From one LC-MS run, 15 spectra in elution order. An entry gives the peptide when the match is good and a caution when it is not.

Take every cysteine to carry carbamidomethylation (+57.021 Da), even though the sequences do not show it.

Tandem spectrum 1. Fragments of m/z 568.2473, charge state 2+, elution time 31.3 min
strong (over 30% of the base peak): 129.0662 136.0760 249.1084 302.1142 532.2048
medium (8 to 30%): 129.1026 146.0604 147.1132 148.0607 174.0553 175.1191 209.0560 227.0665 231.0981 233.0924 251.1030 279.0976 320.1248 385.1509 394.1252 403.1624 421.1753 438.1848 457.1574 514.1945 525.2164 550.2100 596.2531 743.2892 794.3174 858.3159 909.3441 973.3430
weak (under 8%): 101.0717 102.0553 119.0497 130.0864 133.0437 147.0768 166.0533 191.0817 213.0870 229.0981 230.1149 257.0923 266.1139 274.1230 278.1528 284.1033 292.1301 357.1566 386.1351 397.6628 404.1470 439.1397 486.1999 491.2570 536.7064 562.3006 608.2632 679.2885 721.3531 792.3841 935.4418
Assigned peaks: none
Top hit: no peptide assigned

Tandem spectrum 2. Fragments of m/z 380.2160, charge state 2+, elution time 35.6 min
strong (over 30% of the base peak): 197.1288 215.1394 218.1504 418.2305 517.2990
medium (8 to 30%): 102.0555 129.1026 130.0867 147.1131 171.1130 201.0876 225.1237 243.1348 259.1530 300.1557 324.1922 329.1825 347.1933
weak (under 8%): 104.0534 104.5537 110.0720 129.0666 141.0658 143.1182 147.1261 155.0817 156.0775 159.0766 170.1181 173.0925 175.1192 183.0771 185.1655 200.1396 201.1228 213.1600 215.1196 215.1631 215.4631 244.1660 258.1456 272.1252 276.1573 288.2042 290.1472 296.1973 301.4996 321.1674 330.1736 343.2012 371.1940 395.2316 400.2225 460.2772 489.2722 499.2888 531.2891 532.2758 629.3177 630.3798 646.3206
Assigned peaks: none
Top hit: none found

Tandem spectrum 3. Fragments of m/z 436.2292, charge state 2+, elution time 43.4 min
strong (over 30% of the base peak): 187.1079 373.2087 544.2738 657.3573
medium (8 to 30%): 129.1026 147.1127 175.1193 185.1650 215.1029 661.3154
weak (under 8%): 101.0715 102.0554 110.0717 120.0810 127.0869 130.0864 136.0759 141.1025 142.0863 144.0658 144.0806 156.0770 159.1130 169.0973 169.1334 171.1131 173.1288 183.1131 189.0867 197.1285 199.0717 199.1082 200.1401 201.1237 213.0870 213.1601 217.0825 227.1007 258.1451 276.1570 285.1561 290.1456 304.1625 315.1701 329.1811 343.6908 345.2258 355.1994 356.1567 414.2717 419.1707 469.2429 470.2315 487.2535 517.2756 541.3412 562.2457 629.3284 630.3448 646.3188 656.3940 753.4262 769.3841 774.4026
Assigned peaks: 147.1127 -> y1 +K, 276.1570 -> y2 +E, 373.2087 -> y3 +P, 487.2535 -> y4 +N, 544.2738 -> y5 +G, 657.3573 -> y6 +I, 329.1811 -> y6(2+), 215.1029 -> b2 +DV, 129.1026 -> y1-18, 130.0864 -> y1-17, 258.1451 -> y2-18, 355.1994 -> y3-18, 469.2429 -> y4-18, 187.1079 -> a2, 171.1131 -> int. IG, 185.1650 -> int. VI-28, 199.1082 -> int. PE-28, 213.1601 -> int. VI, 227.1007 -> int. PE, 285.1561 -> int. IGN, 102.0554 -> imm(E)
Top hit: DVIGNPEK (95%)
Elemental formula: C37H62N10O14 | Monoisotopic mass: 870.4447 Da | Matched intensity: 63% | Bonds covered: 6 of 7 | Species: Gallus gallus

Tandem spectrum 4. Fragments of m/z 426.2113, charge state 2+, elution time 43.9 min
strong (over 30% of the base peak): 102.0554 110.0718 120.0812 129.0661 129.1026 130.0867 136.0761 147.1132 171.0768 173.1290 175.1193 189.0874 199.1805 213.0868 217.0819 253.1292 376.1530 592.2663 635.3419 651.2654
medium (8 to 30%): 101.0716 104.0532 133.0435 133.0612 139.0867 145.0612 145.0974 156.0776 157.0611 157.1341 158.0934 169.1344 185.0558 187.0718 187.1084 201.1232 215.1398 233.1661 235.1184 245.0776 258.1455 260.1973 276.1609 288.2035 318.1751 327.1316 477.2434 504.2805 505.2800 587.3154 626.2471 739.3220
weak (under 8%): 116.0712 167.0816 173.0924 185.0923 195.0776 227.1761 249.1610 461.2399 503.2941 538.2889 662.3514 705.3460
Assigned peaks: 147.1132 -> y1 +K, 260.1973 -> y2 +I, 538.2889 -> y4 +DY, 635.3419 -> y5 +P, 318.1751 -> y5(2+), 217.0819 -> b2 +TD, 129.1026 -> y1-18, 130.0867 -> y1-17, 189.0874 -> a2, 376.1530 -> int. PDY, 136.0761 -> imm(Y)
Top hit: TDPDYIK (25%); TDPDYLK (25%); none of these (50%)
These differ only by I and L, which have the same mass.

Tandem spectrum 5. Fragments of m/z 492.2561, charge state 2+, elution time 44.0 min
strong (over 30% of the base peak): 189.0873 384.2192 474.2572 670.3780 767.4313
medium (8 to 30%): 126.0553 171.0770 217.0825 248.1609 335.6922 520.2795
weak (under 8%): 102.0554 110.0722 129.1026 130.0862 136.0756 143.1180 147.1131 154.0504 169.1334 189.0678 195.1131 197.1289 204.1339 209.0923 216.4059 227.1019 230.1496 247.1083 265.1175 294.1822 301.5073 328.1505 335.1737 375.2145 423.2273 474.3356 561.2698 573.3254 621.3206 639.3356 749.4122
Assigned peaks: 147.1131 -> y1 +K, 248.1609 -> y2 +T, 474.2572 -> y4 +PE, 573.3254 -> y5 +V, 670.3780 -> y6 +P, 335.6922 -> y6(2+), 767.4313 -> y7 +P, 384.2192 -> y7(2+), 217.0825 -> b2 +SE, 129.1026 -> y1-18, 130.0862 -> y1-17, 230.1496 -> y2-18, 375.2145 -> y7-18(2+), 189.0873 -> a2, 169.1334 -> int. PV-28, 195.1131 -> int. PP, 197.1289 -> int. PV, 209.0923 -> int. EP-18, 227.1019 -> int. EP, 294.1822 -> int. PPV, 328.1505 -> int. PET, 423.2273 -> int. EPPV, 520.2795 -> int. PPVPE, 102.0554 -> imm(E)
Top hit: SEPPVPETK (95%)
Elemental formula: C43H70N10O16 | Monoisotopic mass: 982.4971 Da | Matched intensity: 86% | Bonds covered: 6 of 8 | Species: Gallus gallus

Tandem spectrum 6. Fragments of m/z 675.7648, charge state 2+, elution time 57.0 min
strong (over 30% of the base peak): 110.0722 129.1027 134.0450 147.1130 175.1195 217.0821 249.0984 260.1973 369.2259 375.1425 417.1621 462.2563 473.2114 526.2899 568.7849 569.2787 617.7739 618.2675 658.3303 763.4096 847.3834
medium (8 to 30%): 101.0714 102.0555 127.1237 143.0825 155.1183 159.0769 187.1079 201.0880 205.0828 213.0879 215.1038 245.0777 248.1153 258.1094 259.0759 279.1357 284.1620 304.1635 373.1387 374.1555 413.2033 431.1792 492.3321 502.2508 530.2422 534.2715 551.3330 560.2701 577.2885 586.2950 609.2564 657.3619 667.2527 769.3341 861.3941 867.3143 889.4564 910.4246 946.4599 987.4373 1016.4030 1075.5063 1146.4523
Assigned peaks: none
Top hit: no reliable match

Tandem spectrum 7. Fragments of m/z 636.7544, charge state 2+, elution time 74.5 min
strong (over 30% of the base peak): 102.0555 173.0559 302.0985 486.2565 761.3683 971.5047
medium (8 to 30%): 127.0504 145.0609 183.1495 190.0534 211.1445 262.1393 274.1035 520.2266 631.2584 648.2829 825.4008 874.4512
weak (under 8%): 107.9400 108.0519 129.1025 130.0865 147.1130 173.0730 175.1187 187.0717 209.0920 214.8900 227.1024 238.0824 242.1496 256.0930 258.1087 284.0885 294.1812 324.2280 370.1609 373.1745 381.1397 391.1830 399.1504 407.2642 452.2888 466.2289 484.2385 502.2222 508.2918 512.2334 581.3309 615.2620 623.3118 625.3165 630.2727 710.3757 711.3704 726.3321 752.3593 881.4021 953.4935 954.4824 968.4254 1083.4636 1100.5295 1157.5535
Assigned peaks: 175.1187 -> y1 +R, 508.2918 -> y4 +SFV, 623.3118 -> y5 +D, 752.3593 -> y6 +E, 881.4021 -> y7 +E, 968.4254 -> y8 +S, 1083.4636 -> y9 +D, 190.0534 -> b1 +(+42.01)-M(+15.99), 102.0555 -> imm(E)
Top hit: (+42.01)-M(+15.99)DSEEDSFVR (80%); none of these (20%)

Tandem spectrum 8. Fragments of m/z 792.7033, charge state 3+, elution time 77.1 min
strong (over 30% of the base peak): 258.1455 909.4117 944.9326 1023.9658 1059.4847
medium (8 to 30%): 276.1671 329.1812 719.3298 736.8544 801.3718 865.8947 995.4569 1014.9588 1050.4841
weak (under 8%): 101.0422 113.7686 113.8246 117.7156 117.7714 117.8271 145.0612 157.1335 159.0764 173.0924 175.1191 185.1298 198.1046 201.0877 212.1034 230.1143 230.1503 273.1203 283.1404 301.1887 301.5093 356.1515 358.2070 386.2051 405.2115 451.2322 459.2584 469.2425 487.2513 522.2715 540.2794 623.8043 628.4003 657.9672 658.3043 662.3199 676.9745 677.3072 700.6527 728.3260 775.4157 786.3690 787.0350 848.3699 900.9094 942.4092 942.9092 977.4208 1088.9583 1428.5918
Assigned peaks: none
Top hit: unknown

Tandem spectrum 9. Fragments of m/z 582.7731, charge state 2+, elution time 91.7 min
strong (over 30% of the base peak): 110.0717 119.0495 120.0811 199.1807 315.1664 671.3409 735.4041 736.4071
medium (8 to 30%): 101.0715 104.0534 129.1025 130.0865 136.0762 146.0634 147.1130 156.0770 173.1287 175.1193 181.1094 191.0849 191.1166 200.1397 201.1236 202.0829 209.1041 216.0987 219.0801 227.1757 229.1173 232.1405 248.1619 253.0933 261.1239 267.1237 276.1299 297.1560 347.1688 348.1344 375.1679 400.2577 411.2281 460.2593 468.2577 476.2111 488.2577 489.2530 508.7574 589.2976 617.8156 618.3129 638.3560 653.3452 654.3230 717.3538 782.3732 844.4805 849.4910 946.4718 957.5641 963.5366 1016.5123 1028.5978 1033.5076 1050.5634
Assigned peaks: 147.1130 -> y1 +K, 411.2281 -> y3 +TY, 671.3409 -> y5 +PY, 946.4718 -> y7 +FQ, 1033.5076 -> y8 +S, 219.0801 -> b2 +MS, 129.1025 -> y1-18, 130.0865 -> y1-17, 654.3230 -> y5-17, 782.3732 -> y6-17, 348.1344 -> b3-18, 191.0849 -> a2, 101.0715 -> imm(Q), 104.0534 -> imm(M), 120.0811 -> imm(F), 136.0762 -> imm(Y)
Top hit: MSFQPYTYK (80%); none of these (20%)

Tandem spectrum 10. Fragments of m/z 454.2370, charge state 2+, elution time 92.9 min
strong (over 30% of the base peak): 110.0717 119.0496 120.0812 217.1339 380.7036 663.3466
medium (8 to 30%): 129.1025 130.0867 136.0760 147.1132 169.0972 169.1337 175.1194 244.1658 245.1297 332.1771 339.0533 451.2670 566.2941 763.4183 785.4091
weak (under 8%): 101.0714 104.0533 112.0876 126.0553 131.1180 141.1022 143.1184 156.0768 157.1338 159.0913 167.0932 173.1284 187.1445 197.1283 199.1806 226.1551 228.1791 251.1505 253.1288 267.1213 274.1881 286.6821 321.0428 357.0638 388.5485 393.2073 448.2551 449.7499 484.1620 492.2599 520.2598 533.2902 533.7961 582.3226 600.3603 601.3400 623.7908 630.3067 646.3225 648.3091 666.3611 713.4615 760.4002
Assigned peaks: 175.1194 -> y1 +R, 451.2670 -> y3 +IY, 566.2941 -> y4 +D, 663.3466 -> y5 +P, 332.1771 -> y5(2+), 760.4002 -> y6 +P, 380.7036 -> y6(2+), 245.1297 -> b2 +FP, 646.3225 -> y5-17, 217.1339 -> a2, 112.0876 -> imm(R-17), 120.0812 -> imm(F), 136.0760 -> imm(Y)
Top hit: FPPDIYR (80%); none of these (20%)

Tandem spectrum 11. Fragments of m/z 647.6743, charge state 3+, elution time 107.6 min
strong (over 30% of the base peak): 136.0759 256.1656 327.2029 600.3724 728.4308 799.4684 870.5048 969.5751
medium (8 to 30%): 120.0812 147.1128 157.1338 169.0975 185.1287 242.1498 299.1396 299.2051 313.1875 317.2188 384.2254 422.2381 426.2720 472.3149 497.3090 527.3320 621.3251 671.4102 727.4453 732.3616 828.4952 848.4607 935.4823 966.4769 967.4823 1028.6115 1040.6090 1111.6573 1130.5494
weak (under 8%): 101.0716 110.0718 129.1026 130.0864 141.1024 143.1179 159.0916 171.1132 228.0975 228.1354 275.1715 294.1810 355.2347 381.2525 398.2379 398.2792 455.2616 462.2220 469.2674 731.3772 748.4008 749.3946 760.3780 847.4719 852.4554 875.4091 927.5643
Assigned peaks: none
Top hit: unidentified

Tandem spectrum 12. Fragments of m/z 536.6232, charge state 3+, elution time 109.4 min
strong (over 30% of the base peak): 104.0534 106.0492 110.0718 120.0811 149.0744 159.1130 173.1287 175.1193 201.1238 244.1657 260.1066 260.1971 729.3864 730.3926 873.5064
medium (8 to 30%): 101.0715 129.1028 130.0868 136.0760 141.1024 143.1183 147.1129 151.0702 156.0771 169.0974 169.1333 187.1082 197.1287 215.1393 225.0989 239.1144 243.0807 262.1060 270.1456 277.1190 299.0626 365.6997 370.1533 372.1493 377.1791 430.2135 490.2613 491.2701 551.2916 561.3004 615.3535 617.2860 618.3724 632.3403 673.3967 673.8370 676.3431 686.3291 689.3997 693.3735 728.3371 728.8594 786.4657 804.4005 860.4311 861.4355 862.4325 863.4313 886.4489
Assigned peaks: 147.1129 -> y1 +K, 244.1657 -> y2 +P, 689.3997 -> y6, 129.1028 -> y1-18, 130.0868 -> y1-17, 676.3431 -> b6-18, 804.4005 -> b7-18, 215.1393 -> a2, 101.0715 -> imm(Q), 110.0718 -> imm(H), 120.0811 -> imm(F)
Top hit: ELLSHNQPAFNIPK (90%)
Elemental formula: C73H114N20O21 | Monoisotopic mass: 1606.8467 Da | Matched intensity: 18% | Bonds covered: 3 of 13 | Species: Gallus gallus

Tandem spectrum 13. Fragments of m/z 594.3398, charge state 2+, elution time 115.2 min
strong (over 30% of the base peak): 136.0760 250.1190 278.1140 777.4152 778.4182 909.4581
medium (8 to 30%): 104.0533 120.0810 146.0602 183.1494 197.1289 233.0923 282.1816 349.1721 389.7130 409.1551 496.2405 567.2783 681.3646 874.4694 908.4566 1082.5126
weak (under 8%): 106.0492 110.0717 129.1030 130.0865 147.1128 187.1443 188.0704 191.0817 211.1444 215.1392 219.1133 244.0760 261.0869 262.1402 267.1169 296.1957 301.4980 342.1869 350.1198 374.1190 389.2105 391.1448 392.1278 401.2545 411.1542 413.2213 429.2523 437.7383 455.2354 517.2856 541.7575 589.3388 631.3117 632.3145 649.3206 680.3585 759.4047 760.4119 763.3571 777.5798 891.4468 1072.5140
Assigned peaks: 147.1128 -> y1 +K, 589.3388 -> y5, 777.4152 -> y7 +ST, 389.2105 -> y7(2+), 874.4694 -> y8 +P, 437.7383 -> y8(2+), 215.1392 -> b2 +LT, 129.1030 -> y1-18, 130.0865 -> y1-17, 759.4047 -> y7-18, 197.1289 -> b2-18, 296.1957 -> b3-18, 187.1443 -> a2, 104.0533 -> imm(M)
Top hit: LTVPSTPTMLK (75%); none of these (25%)
Probable co-eluting peptide: NYMPLAFSDK (2+), giving 262.1402 -> y2, 278.1140 -> b2, 349.1721 -> y3, 409.1551 -> b3, 496.2405 -> y4, 567.2783 -> y5, 680.3585 -> y6, 908.4566 -> y8

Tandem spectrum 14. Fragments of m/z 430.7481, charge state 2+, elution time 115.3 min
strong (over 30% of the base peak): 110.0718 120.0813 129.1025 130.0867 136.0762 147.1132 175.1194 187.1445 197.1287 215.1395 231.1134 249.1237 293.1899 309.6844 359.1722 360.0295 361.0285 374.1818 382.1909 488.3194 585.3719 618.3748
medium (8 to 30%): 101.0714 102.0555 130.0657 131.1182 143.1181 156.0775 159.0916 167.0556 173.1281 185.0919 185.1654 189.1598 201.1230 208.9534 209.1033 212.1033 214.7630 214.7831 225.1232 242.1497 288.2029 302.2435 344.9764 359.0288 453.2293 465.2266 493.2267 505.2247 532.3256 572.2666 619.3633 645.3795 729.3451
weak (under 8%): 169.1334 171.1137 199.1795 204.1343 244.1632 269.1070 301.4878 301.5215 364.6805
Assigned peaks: none
Top hit: unidentified

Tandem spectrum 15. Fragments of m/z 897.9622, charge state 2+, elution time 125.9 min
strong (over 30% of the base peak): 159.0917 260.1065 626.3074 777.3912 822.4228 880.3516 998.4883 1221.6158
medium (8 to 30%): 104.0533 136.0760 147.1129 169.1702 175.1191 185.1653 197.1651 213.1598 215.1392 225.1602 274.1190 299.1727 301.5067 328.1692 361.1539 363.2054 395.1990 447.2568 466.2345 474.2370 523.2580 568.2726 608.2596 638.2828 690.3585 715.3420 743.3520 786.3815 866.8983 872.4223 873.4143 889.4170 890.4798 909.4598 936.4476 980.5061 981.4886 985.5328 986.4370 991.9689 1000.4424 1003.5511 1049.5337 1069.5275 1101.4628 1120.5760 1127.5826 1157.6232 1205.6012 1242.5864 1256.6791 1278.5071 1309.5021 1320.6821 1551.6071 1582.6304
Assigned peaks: none
Top hit: no peptide assigned

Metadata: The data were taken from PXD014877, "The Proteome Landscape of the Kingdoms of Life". A survey of the proteomes of about 100 taxonomically diverse organisms from all kingdoms of life (bacteria, archaea, protists, fungi, plants, animals), measured with one standardized workflow using a microstructured chromatography column. Eukaryotic digests were split into 8 high-pH reversed-phase fractions, while prokaryotes were measured as single runs. The data are used to compare proteome composition across species and to train peptide property prediction. Automated in-StageTip (PreOmics iST) lysis, reduction and alkylation at 95 °C, trypsin/LysC digestion; eukaryotic peptides fractionated into 8 high-pH reversed-phase fractions; nanoLC on uPAC micropillar columns, label-free DDA on Q Exactive HF-X. The sample: organism: Gallus gallus; fraction: high-pH fraction 7. The protease used was trypsin. Fragmentation technique: HCD.